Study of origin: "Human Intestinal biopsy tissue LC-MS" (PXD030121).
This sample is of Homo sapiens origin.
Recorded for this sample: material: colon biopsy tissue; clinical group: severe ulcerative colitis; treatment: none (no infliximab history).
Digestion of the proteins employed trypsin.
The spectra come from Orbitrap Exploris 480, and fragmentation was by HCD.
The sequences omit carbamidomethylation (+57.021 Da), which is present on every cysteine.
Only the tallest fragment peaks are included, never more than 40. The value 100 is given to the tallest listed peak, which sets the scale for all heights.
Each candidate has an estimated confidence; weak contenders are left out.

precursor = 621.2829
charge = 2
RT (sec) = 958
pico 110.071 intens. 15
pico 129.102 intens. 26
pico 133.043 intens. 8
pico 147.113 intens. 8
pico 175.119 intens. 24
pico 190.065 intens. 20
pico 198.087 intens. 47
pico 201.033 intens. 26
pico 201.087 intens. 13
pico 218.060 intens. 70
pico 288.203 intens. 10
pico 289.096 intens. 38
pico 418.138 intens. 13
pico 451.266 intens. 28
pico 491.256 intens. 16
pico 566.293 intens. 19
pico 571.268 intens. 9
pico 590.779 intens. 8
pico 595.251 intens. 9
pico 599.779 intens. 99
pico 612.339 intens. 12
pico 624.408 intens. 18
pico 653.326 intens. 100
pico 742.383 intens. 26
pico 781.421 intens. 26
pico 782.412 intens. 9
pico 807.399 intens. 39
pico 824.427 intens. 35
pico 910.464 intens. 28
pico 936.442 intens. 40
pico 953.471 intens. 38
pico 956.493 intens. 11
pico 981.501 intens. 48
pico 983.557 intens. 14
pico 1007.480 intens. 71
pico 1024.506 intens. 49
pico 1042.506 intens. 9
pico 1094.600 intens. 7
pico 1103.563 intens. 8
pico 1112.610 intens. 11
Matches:
* GCAEK(+43.01)SDYIR: high, 90%
Modified residues: carbamylation on K5; Calculated monoisotopic mass: 1240.5506 Da; Matched intensity: 56%; Bonds covered: 8 of 9; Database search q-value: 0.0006; Species: Homo sapiens; Observed mass: 1240.551 Da
Fragment assignments: 175.119 = y1; 288.203 = y2; 451.266 = y3; 566.293 = y4; 653.326 = y5; 824.427 = y6; 953.471 = y7; 1024.506 = y8; 218.060 = b2; 289.096 = b3; 418.138 = b4; 807.399 = y6-NH3; 936.442 = y7-NH3; 1007.480 = y8-NH3; 190.065 = a2; 201.087 = internal AE; 133.043 = immonium C(cam)